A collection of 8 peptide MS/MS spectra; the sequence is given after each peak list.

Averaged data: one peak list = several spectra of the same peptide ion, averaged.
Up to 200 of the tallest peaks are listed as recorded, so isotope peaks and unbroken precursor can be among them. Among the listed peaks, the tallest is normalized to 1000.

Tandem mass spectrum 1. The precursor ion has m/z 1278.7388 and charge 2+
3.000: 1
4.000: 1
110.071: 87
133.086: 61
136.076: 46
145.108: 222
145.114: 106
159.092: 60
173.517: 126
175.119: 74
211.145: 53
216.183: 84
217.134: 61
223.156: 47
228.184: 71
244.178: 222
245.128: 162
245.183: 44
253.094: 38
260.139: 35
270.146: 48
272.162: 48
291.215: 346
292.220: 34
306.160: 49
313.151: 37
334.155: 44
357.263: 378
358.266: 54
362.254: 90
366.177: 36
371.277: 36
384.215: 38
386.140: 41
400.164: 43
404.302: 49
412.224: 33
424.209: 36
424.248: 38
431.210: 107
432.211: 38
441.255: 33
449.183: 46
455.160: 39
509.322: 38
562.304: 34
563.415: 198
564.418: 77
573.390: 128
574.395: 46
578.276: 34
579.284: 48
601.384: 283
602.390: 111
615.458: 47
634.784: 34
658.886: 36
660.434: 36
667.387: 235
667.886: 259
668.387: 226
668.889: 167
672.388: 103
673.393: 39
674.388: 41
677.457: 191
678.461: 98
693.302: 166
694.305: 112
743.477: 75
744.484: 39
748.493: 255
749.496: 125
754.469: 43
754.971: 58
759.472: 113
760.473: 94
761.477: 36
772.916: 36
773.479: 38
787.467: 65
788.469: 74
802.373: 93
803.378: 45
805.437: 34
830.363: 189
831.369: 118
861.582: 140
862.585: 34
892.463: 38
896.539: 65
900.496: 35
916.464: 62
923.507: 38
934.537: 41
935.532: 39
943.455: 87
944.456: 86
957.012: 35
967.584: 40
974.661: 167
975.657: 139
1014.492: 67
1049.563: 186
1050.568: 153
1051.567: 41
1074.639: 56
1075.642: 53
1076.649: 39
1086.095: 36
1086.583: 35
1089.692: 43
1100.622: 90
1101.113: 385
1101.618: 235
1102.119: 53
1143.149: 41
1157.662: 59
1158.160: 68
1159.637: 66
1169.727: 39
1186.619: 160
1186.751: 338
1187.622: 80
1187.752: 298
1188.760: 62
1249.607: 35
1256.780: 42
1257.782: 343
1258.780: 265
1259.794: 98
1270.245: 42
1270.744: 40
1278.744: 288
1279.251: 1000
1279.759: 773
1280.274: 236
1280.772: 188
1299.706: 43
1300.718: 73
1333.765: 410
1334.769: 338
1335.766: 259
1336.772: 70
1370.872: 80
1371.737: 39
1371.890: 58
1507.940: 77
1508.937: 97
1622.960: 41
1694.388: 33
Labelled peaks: 291.215 -> y1, 563.415 -> y2, 677.457 -> y3, 748.493 -> y4, 861.582 -> y5, 974.661 -> y6, 1089.692 -> y7, 1186.751 -> y8, 1257.782 -> y9, 1370.872 -> y10, 1507.940 -> y11, 754.469 -> y11^2+, 1622.960 -> y12, 1100.622 -> y16^2+, 244.178 -> b1, 357.263 -> b2, 601.384 -> b4, 787.467 -> b5, 934.537 -> b6, 1049.563 -> b7, 1186.619 -> b8, 1299.706 -> b9, 660.434 -> y3-17, 1169.727 -> y8-17, 216.183 -> a1, 573.390 -> a4, 759.472 -> a5, 1270.245 -> p-17^2+, 1278.744 -> p^2+, 211.145 -> internal-LP, 217.134 -> internal-PF-28, 245.128 -> internal-PF, 253.094 -> internal-DH, 306.160 -> internal-FW-28, 334.155 -> internal-FW, 366.177 -> internal-DHI, 400.164 -> internal-FDH, 431.210 -> internal-PFW, 449.183 -> internal-WFD, 578.276 -> internal-PFWF, 693.302 -> internal-PFWFD, 830.363 -> internal-PFWFDH, 110.071 -> imm H, 159.092 -> imm W, 145.108 -> intact tag, 245.183 -> b1 iso1, 292.220 -> y1 iso1, 358.266 -> b2 iso1, 432.211 -> internal-PFW iso1, 564.418 -> y2 iso1, 574.395 -> a4 iso1, 602.390 -> b4 iso1, 678.461 -> y3 iso1, 694.305 -> internal-PFWFD iso1, 749.496 -> y4 iso1, 754.971 -> y11^2+ iso1, 760.473 -> a5 iso1, 761.477 -> a5 iso2, 831.369 -> internal-PFWFDH iso1, 862.585 -> y5 iso1, 935.532 -> b6 iso1, 975.657 -> y6 iso1, 1050.568 -> b7 iso1, 1051.567 -> b7 iso2, 1187.622 -> b8 iso1, 1187.752 -> y8 iso1, 1188.760 -> y8 iso2, 1258.780 -> y9 iso1, 1259.794 -> y9 iso2, 1270.744 -> p-17^2+ iso1, 1371.890 -> y10 iso1, 1508.937 -> y11 iso1
Proposed sequence: [iTRAQ4plex]-VLPFWFDHIAPDILANK[iTRAQ4plex]K[iTRAQ4plex] (almost certain)

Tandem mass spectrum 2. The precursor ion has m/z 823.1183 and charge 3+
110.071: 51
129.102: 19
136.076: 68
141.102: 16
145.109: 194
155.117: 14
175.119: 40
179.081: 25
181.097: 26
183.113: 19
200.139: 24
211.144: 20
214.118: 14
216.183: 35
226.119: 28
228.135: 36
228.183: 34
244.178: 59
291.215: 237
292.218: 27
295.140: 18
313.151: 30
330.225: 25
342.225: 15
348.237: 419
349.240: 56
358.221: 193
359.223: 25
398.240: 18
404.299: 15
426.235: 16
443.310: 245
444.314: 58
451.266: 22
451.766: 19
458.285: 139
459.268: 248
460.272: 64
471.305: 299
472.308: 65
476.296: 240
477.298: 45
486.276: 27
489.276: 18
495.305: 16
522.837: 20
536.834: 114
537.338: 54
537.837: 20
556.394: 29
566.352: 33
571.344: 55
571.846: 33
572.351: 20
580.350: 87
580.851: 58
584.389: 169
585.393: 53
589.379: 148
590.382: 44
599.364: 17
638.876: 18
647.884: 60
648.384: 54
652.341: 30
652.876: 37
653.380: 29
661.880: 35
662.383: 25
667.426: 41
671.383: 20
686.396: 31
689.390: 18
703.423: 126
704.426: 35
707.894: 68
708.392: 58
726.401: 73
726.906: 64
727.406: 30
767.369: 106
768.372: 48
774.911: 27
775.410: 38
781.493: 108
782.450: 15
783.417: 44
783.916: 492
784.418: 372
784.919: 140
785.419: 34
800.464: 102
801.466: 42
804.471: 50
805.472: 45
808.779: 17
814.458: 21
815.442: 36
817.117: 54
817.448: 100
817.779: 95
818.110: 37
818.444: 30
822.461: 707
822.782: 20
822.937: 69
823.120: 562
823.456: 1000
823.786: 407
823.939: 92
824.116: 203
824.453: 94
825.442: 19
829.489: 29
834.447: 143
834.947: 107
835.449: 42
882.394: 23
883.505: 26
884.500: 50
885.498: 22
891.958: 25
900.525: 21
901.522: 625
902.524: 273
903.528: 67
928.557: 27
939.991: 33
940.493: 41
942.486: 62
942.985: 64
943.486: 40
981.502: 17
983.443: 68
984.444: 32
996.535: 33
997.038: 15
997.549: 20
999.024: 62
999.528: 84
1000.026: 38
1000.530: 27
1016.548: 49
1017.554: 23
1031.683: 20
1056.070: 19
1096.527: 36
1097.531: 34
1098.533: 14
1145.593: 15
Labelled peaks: 291.215 -> y1, 348.237 -> y2, 476.296 -> y3, 589.379 -> y4, 703.423 -> y5, 804.471 -> y6, 901.522 -> y7, 451.266 -> y7^2+, 1016.548 -> y8, 1145.593 -> y9, 834.447 -> y12^2+, 891.958 -> y13^2+, 942.486 -> y14^2+, 999.024 -> y15^2+, 244.178 -> b1, 358.221 -> b2, 471.305 -> b3, 584.389 -> b4, 800.464 -> b6, 536.834 -> b7^2+, 580.350 -> b8^2+, 661.880 -> b9^2+, 726.401 -> b10^2+, 783.916 -> b11^2+, 939.991 -> b14^2+, 996.535 -> b15^2+, 458.285 -> y3-18, 459.268 -> y3-17, 686.396 -> y5-17, 883.505 -> y7-18, 884.500 -> y7-17, 999.528 -> y8-17, 825.442 -> y12-18^2+, 667.426 -> b5-18, 782.450 -> b6-18, 571.344 -> b8-18^2+, 652.876 -> b9-18^2+, 774.911 -> b11-18^2+, 775.410 -> b11-17^2+, 216.183 -> a1, 330.225 -> a2, 443.310 -> a3, 556.394 -> a4, 817.117 -> p-18^3+, 817.448 -> p-17^3+, 823.120 -> p^3+, 200.139 -> internal-NI-28, 228.135 -> internal-NI, 295.140 -> internal-PTN-18, 313.151 -> internal-PTN, 426.235 -> internal-PTNI, 489.276 -> internal-TDK[iTRAQ4plex], 652.341 -> internal-K[iTRAQ4plex]SYE, 136.076 -> imm Y, 145.109 -> intact tag, 292.218 -> y1 iso1, 349.240 -> y2 iso1, 359.223 -> b2 iso1, 444.314 -> a3 iso1, 451.766 -> y7^2+ iso1, 460.272 -> y3-17 iso1, 472.308 -> b3 iso1, 477.298 -> y3 iso1, 537.338 -> b7^2+ iso1, 537.837 -> b7^2+ iso2, 571.846 -> b8-18^2+ iso1, 572.351 -> b8-18^2+ iso2, 580.851 -> b8^2+ iso1, 585.393 -> b4 iso1, 590.382 -> y4 iso1, 653.380 -> b9-18^2+ iso1, 662.383 -> b9^2+ iso1, 704.426 -> y5 iso1, 726.906 -> b10^2+ iso1, 727.406 -> b10^2+ iso2, 784.418 -> b11^2+ iso1, 784.919 -> b11^2+ iso2, 785.419 -> b11^2+ iso3, 801.466 -> b6 iso1, 805.472 -> y6 iso1, 817.779 -> p-17^3+ iso1, 818.110 -> p-17^3+ iso2, 818.444 -> p-17^3+ iso3, 823.456 -> p^3+ iso1, 823.786 -> p^3+ iso2, 824.116 -> p^3+ iso3, 834.947 -> y12^2+ iso1, 835.449 -> y12^2+ iso2, 885.498 -> y7-17 iso1, 902.524 -> y7 iso1, 903.528 -> y7 iso2, 940.493 -> b14^2+ iso1, 942.985 -> y14^2+ iso1, 943.486 -> y14^2+ iso2, 997.038 -> b15^2+ iso1, 997.549 -> b15^2+ iso2, 1000.530 -> y8-17 iso1, 1017.554 -> y8 iso1
Proposed sequence: [iTRAQ4plex]-VNILTDK[iTRAQ4plex]SYEDPTNIQGK[iTRAQ4plex] (almost certain)

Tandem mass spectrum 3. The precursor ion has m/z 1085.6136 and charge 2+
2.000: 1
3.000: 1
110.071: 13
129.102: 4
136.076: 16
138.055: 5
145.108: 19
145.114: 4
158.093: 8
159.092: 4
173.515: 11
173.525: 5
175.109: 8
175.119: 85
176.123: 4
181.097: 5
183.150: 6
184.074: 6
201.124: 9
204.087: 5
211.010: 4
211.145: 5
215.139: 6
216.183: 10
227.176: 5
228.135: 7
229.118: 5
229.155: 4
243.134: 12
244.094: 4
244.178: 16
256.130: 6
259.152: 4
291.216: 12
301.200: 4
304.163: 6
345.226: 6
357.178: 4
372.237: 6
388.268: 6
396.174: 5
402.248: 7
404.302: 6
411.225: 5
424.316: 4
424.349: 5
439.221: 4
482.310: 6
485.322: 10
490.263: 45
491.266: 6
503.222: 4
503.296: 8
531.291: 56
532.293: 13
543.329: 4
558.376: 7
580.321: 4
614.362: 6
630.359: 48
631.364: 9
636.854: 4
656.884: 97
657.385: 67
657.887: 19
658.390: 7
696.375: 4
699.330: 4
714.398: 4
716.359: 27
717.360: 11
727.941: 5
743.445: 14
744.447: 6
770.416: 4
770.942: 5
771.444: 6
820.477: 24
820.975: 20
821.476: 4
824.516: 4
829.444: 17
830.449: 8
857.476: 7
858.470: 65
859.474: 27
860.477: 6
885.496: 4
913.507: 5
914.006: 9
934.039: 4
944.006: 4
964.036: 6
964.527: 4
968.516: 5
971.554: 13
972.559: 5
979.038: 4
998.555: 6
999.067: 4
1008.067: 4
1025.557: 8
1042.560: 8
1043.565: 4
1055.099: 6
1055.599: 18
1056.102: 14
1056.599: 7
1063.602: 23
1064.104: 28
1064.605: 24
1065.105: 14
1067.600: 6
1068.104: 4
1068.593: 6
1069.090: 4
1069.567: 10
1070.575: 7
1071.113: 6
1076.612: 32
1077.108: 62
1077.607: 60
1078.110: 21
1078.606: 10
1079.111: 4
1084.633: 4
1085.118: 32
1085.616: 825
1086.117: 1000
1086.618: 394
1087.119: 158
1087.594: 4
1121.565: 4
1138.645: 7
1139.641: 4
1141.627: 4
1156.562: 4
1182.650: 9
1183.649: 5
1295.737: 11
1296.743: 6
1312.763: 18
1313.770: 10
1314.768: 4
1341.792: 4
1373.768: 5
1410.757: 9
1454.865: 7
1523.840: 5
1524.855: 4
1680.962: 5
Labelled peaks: 175.119 -> y1, 304.163 -> y2, 490.263 -> y4, 716.359 -> y6, 829.444 -> y7, 1312.763 -> y11, 656.884 -> y11^2+, 714.398 -> y12^2+, 770.942 -> y13^2+, 820.477 -> y14^2+, 913.507 -> y16^2+, 964.036 -> y17^2+, 244.178 -> b1, 345.226 -> b2, 402.248 -> b3, 531.291 -> b4, 630.359 -> b5, 743.445 -> b6, 858.470 -> b7, 971.554 -> b8, 1341.792 -> b11, 1454.865 -> b12, 727.941 -> b12^2+, 1680.962 -> b14, 934.039 -> b16^2+, 998.555 -> b17^2+, 158.093 -> y1-17, 699.330 -> y6-17, 968.516 -> y8-17, 1069.567 -> y9-17, 1182.650 -> y10-17, 1295.737 -> y11-17, 1410.757 -> y12-17, 1523.840 -> y13-17, 216.183 -> a1, 503.296 -> a4, 1076.612 -> p-18^2+, 1077.108 -> p-17^2+, 1085.616 -> p^2+, 183.150 -> internal-LP-28, 201.124 -> internal-EV-28, 211.145 -> internal-LP, 215.139 -> internal-LT, 227.176 -> internal-IL, 229.118 -> internal-EV, 145.108 -> intact tag, 176.123 -> y1 iso1, 491.266 -> y4 iso1, 532.293 -> b4 iso1, 631.364 -> b5 iso1, 657.385 -> y11^2+ iso1, 657.887 -> y11^2+ iso2, 658.390 -> y11^2+ iso3, 717.360 -> y6 iso1, 744.447 -> b6 iso1, 771.444 -> y13^2+ iso1, 820.975 -> y14^2+ iso1, 821.476 -> y14^2+ iso2, 830.449 -> y7 iso1, 859.474 -> b7 iso1, 860.477 -> b7 iso2, 914.006 -> y16^2+ iso1, 964.527 -> y17^2+ iso1, 972.559 -> b8 iso1, 999.067 -> b17^2+ iso1, 1070.575 -> y9-17 iso1, 1077.607 -> p-17^2+ iso1, 1078.110 -> p-17^2+ iso2, 1078.606 -> p-17^2+ iso3, 1086.117 -> p^2+ iso1, 1086.618 -> p^2+ iso2, 1087.119 -> p^2+ iso3, 1183.649 -> y10-17 iso1, 1296.743 -> y11-17 iso1, 1313.770 -> y11 iso1, 1314.768 -> y11 iso2, 1524.855 -> y13-17 iso1
Proposed sequence: [iTRAQ4plex]-VTGEVLDILTRLPESVER (almost certain)

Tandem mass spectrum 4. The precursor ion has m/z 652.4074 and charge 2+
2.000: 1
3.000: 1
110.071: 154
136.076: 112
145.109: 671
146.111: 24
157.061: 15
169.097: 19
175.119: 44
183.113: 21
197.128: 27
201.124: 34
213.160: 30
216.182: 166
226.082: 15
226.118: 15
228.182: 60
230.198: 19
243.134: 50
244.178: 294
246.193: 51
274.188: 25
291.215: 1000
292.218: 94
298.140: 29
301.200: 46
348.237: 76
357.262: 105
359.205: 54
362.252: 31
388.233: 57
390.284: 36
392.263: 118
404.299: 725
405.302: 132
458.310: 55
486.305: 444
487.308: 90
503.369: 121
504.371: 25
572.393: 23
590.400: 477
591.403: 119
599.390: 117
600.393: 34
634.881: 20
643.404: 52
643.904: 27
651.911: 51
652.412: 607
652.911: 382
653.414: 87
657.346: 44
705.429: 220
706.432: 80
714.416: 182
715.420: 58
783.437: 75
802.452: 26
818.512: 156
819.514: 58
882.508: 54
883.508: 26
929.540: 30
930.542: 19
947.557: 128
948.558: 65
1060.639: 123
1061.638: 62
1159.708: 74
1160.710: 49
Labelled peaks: 291.215 -> y1, 404.299 -> y2, 503.369 -> y3, 590.400 -> y4, 705.429 -> y5, 818.512 -> y6, 947.557 -> y7, 1060.639 -> y8, 244.178 -> b1, 357.262 -> b2, 486.305 -> b3, 599.390 -> b4, 714.416 -> b5, 274.188 -> y1-17, 572.393 -> y4-18, 929.540 -> y7-18, 783.437 -> b6-18, 882.508 -> b7-18, 216.182 -> a1, 458.310 -> a3, 643.404 -> p-18^2+, 652.412 -> p^2+, 213.160 -> internal-VL, 243.134 -> internal-IE, 145.109 -> intact tag, 146.111 -> intact tag iso1, 292.218 -> y1 iso1, 405.302 -> y2 iso1, 487.308 -> b3 iso1, 504.371 -> y3 iso1, 591.403 -> y4 iso1, 600.393 -> b4 iso1, 643.904 -> p-18^2+ iso1, 652.911 -> p^2+ iso1, 653.414 -> p^2+ iso2, 706.432 -> y5 iso1, 715.420 -> b5 iso1, 819.514 -> y6 iso1, 883.508 -> b7-18 iso1, 930.542 -> y7-18 iso1, 948.558 -> y7 iso1, 1061.638 -> y8 iso1
Proposed sequence: [iTRAQ4plex]-VIELDSVLK[iTRAQ4plex] (almost certain)

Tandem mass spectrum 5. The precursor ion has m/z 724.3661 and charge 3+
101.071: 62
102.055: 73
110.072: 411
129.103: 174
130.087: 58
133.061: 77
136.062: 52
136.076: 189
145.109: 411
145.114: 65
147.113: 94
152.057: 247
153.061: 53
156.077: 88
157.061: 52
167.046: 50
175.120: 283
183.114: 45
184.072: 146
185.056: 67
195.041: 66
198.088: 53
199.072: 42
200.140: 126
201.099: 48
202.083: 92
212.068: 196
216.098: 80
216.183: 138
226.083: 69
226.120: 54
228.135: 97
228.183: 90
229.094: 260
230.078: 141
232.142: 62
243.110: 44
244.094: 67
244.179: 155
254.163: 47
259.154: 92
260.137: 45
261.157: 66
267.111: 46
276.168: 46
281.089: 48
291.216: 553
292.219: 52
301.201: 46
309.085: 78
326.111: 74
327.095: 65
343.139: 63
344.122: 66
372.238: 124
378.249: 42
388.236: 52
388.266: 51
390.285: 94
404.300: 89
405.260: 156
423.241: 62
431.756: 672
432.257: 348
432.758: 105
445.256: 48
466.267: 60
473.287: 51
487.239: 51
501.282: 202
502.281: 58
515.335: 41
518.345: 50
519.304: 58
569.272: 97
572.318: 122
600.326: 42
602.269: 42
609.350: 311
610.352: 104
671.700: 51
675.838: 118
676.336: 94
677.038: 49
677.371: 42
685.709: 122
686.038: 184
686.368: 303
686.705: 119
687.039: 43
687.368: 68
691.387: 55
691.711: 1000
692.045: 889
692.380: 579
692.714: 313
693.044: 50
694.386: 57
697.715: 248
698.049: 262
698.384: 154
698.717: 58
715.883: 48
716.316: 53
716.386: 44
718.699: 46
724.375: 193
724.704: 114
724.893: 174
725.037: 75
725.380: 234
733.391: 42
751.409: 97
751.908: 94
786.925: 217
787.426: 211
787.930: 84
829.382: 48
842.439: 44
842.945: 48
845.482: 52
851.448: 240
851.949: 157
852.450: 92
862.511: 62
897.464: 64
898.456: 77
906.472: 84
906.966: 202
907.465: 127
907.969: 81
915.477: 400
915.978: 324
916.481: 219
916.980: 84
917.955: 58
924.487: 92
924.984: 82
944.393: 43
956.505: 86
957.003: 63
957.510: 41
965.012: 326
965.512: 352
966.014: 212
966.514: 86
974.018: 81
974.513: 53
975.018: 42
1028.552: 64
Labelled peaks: 175.120 -> y1, 276.168 -> y2, 609.350 -> y5, 862.511 -> y7, 431.756 -> y7^2+, 244.179 -> b1, 372.238 -> b2, 501.282 -> b3, 572.318 -> b4, 686.368 -> b5, 915.477 -> b7, 1028.552 -> b8, 845.482 -> y7-17, 423.241 -> y7-17^2+, 466.267 -> y8-98^2+, 694.386 -> y12-98^2+, 751.409 -> y13-98^2+, 786.925 -> y14-98^2+, 851.448 -> y15-98^2+, 897.464 -> b7-18, 216.183 -> a1, 473.287 -> a3, 691.711 -> p-98^3+, 718.699 -> p-17^3+, 724.375 -> p^3+, 198.088 -> internal-NT-18, 200.140 -> internal-LN-28, 216.098 -> internal-NT, 228.135 -> internal-LN, 254.163 -> internal-PR, 101.071 -> imm Q, 102.055 -> imm E, 110.072 -> imm H, 145.109 -> intact tag, 432.257 -> y7^2+ iso1, 432.758 -> y7^2+ iso2, 502.281 -> b3 iso1, 610.352 -> y5 iso1, 687.368 -> b5 iso1, 692.045 -> p-98^3+ iso1, 692.380 -> p-98^3+ iso2, 692.714 -> p-98^3+ iso3, 724.704 -> p^3+ iso1, 725.037 -> p^3+ iso2, 751.908 -> y13-98^2+ iso1, 787.426 -> y14-98^2+ iso1, 787.930 -> y14-98^2+ iso2, 851.949 -> y15-98^2+ iso1, 852.450 -> y15-98^2+ iso2, 916.481 -> b7 iso1
Proposed sequence: [iTRAQ4plex]-VQEANTQLNS[Phospho]PRPVHTR (almost certain)
Protein match: Uncharacterized protein PF3D7_1205000 (PF3D7_1205000, Q8I5Z5)
Residues: 447-463

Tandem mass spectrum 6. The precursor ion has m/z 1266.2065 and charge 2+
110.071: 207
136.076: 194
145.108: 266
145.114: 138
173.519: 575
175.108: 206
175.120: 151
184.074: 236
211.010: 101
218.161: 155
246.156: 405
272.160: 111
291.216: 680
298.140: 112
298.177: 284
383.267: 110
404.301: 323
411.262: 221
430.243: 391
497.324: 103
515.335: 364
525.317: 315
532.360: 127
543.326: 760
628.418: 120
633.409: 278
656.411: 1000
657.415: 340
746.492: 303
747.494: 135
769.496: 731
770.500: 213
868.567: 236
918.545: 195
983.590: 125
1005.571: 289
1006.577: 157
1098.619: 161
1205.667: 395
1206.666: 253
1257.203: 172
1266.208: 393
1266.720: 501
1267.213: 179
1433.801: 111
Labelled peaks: 291.216 -> y1, 404.301 -> y2, 532.360 -> y3, 633.409 -> y4, 746.492 -> y5, 918.545 -> y7, 1005.571 -> y8, 1433.801 -> y12, 246.156 -> b1, 430.243 -> b3, 543.326 -> b4, 656.411 -> b5, 769.496 -> b6, 868.567 -> b7, 983.590 -> b8, 1098.619 -> b9, 515.335 -> y3-17, 525.317 -> b4-18, 218.161 -> a1, 628.418 -> a5, 1257.203 -> p-18^2+, 1266.208 -> p^2+, 298.177 -> internal-PSL, 411.262 -> internal-PSLL, 145.108 -> intact tag, 657.415 -> b5 iso1, 747.494 -> y5 iso1, 770.500 -> b6 iso1, 1006.577 -> y8 iso1, 1266.720 -> p^2+ iso1, 1267.213 -> p^2+ iso2
Proposed sequence: [iTRAQ4plex]-TPSLLLVDDIDSLSGDLTQLK[iTRAQ4plex] (almost certain)

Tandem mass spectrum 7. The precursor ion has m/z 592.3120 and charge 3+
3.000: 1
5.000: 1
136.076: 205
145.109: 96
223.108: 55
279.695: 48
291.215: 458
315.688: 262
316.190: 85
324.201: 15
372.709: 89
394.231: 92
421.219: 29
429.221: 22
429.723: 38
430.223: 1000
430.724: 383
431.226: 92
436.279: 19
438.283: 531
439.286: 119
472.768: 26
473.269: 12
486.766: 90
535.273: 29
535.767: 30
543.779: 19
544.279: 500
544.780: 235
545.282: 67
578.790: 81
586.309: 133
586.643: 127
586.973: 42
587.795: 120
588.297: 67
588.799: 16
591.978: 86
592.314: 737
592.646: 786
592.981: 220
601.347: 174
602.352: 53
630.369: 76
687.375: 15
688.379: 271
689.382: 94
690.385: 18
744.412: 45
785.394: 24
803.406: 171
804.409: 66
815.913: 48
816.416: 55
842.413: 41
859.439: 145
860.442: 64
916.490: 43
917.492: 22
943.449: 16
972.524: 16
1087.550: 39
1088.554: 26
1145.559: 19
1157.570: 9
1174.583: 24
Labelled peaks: 291.215 -> y1, 438.283 -> y2, 601.347 -> y3, 688.379 -> y4, 803.406 -> y5, 916.490 -> y6, 1145.559 -> y8, 630.369 -> b4, 315.688 -> b4^2+, 744.412 -> b5, 372.709 -> b5^2+, 859.439 -> b6, 430.223 -> b6^2+, 972.524 -> b7, 486.766 -> b7^2+, 1087.550 -> b8, 544.279 -> b8^2+, 1174.583 -> b9, 587.795 -> b9^2+, 785.394 -> y5-18, 842.413 -> b6-17, 421.219 -> b6-18^2+, 535.273 -> b8-18^2+, 535.767 -> b8-17^2+, 578.790 -> b9-18^2+, 586.309 -> p-18^3+, 592.314 -> p^3+, 136.076 -> imm Y, 145.109 -> intact tag, 316.190 -> b4^2+ iso1, 430.724 -> b6^2+ iso1, 431.226 -> b6^2+ iso2, 439.286 -> y2 iso1, 544.780 -> b8^2+ iso1, 545.282 -> b8^2+ iso2, 586.643 -> p-18^3+ iso1, 586.973 -> p-18^3+ iso2, 588.297 -> b9^2+ iso1, 588.799 -> b9^2+ iso2, 592.646 -> p^3+ iso1, 592.981 -> p^3+ iso2, 602.352 -> y3 iso1, 689.382 -> y4 iso1, 690.385 -> y4 iso2, 804.409 -> y5 iso1, 860.442 -> b6 iso1, 917.492 -> y6 iso1, 1088.554 -> b8 iso1
Proposed sequence: [iTRAQ4plex]-TRLDNDLDSYFK[iTRAQ4plex] (almost certain)

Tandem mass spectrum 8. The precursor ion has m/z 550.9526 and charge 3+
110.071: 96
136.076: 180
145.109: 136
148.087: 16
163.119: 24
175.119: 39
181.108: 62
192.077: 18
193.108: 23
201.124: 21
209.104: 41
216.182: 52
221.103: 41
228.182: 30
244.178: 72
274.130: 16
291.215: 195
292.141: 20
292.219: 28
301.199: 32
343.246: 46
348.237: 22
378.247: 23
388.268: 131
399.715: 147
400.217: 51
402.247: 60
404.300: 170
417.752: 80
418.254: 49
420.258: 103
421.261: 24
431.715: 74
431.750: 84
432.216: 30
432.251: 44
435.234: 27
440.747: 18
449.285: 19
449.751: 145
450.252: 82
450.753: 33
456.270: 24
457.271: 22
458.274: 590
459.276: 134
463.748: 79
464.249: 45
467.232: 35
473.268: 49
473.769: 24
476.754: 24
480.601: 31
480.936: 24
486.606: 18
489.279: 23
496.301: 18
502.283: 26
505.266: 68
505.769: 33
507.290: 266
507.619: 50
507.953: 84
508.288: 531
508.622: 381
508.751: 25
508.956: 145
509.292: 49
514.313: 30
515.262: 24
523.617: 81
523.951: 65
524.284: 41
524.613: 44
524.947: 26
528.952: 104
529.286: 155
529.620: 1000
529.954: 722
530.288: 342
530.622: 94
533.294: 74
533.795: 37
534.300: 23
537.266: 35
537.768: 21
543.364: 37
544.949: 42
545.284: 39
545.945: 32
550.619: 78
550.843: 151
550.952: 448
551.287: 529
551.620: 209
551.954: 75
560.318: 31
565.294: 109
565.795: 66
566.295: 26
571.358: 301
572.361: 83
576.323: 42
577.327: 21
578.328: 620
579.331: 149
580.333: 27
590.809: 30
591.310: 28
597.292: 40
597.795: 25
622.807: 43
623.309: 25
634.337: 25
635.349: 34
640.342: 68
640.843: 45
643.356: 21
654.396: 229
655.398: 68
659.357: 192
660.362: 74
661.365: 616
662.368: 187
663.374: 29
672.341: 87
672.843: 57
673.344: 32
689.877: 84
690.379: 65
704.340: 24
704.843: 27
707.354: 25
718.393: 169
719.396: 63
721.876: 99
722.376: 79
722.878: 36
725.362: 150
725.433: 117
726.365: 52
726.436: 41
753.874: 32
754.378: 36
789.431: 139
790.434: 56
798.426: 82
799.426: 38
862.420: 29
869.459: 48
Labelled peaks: 420.258 -> y2, 507.290 -> y3, 578.328 -> y4, 725.362 -> y5, 862.420 -> y6, 431.715 -> y6^2+, 467.232 -> y7^2+, 597.292 -> y9^2+, 704.340 -> y11^2+, 244.178 -> b1, 343.246 -> b2, 458.274 -> b3, 571.358 -> b4, 718.393 -> b5, 789.431 -> b6, 463.748 -> b7^2+, 537.266 -> b8^2+, 402.247 -> y2-18, 489.279 -> y3-18, 560.318 -> y4-18, 661.365 -> y5-64, 707.354 -> y5-18, 798.426 -> y6-64, 399.715 -> y6-64^2+, 869.459 -> y7-64, 435.234 -> y7-64^2+, 565.294 -> y9-64^2+, 672.341 -> y11-64^2+, 654.396 -> b5-64, 725.433 -> b6-64, 216.182 -> a1, 543.364 -> a4, 529.620 -> p-64^3+, 544.949 -> p-18^3+, 550.952 -> p^3+, 110.071 -> imm H, 145.109 -> intact tag, 400.217 -> y6-64^2+ iso1, 421.261 -> y2 iso1, 432.216 -> y6^2+ iso1, 459.276 -> b3 iso1, 464.249 -> b7^2+ iso1, 529.954 -> p-64^3+ iso1, 530.288 -> p-64^3+ iso2, 530.622 -> p-64^3+ iso3, 537.768 -> b8^2+ iso1, 545.284 -> p-18^3+ iso1, 551.287 -> p^3+ iso1, 551.620 -> p^3+ iso2, 551.954 -> p^3+ iso3, 565.795 -> y9-64^2+ iso1, 566.295 -> y9-64^2+ iso2, 572.361 -> b4 iso1, 579.331 -> y4 iso1, 580.333 -> y4 iso2, 597.795 -> y9^2+ iso1, 655.398 -> b5-64 iso1, 662.368 -> y5-64 iso1, 663.374 -> y5-64 iso2, 672.843 -> y11-64^2+ iso1, 673.344 -> y11-64^2+ iso2, 704.843 -> y11^2+ iso1, 719.396 -> b5 iso1, 726.365 -> y5 iso1, 726.436 -> b6-64 iso1, 790.434 -> b6 iso1, 799.426 -> y6-64 iso1
Proposed sequence: [iTRAQ4plex]-VVDLM[Oxidation]AHM[Oxidation]ASK[iTRAQ4plex]E (almost certain)

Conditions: The sample was sourced from Plasmodium falciparum. Ion dissociation was performed by HCD.